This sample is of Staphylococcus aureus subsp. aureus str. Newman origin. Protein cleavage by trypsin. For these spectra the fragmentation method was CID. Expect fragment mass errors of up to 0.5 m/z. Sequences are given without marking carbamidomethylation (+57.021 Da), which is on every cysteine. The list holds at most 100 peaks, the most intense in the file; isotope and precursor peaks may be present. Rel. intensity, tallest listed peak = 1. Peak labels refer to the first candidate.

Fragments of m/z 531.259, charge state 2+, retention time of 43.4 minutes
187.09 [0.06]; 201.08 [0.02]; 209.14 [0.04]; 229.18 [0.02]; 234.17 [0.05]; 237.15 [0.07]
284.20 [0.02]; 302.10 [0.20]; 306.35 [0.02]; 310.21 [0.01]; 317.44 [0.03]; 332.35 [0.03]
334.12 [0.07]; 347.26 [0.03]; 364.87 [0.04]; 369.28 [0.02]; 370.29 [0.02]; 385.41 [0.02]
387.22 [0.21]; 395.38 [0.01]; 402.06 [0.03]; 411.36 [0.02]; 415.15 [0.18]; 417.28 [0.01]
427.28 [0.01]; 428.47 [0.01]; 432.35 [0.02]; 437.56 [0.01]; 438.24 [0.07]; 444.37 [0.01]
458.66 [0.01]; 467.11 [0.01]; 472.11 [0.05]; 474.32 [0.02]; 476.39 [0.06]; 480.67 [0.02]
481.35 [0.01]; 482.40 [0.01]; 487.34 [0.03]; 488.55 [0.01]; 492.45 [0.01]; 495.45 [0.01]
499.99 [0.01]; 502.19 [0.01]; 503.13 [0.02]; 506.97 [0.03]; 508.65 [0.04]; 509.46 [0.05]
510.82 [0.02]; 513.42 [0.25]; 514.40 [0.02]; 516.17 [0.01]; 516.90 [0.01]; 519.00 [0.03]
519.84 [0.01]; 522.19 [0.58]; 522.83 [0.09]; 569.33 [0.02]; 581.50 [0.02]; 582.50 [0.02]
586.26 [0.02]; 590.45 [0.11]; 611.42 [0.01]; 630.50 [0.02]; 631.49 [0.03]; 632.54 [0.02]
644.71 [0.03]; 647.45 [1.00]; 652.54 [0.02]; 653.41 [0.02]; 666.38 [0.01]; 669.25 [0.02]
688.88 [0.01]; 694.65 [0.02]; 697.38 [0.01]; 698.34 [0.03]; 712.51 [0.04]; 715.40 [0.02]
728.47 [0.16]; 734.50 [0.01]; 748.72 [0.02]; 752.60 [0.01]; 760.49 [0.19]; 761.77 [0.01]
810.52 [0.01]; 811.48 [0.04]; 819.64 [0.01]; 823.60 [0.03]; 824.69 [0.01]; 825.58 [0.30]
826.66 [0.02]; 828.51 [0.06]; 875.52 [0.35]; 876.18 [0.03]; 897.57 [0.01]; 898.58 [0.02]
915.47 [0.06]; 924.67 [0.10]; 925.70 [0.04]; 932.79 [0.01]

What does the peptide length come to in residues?
Number of residues: 10.

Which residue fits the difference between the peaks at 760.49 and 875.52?
Subtraction gives 115.03, which matches the residue mass of aspartate (D) (115.03).

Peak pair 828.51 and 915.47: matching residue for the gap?
Measured gap 86.96 versus residue mass 87.03: a match to serine (S).

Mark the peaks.
y2 +SK at 234.17 | y3 +I at 347.26 | y4 +E at 476.39 | y5 +N at 590.45 | y6 +G at 647.45 | y7 +I at 760.49 | y8 +D at 875.52 | b2 +GE at 187.09 | b3 +D at 302.10 | b4 +I at 415.15 | b7 +GNE at 715.40 | b8 +I at 828.51 | b9 +S at 915.47 | b6-NH3 at 569.33 | b7-NH3 at 698.34 | b8-NH3 at 811.48 | a4 at 387.22 | prec-H2O++ at 522.19

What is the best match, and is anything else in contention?
GEDIGNEISK
Match probability: 99%

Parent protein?
Uncharacterized protein (NWMN_1730, A0A0H3K972), residues 112 to 121.

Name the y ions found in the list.
y2, y3, y4, y5, y6, y7 and y8.

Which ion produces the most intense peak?
Peak at m/z 647.45, assigned y6: the last 6 residues (GNEISK), charge 1+.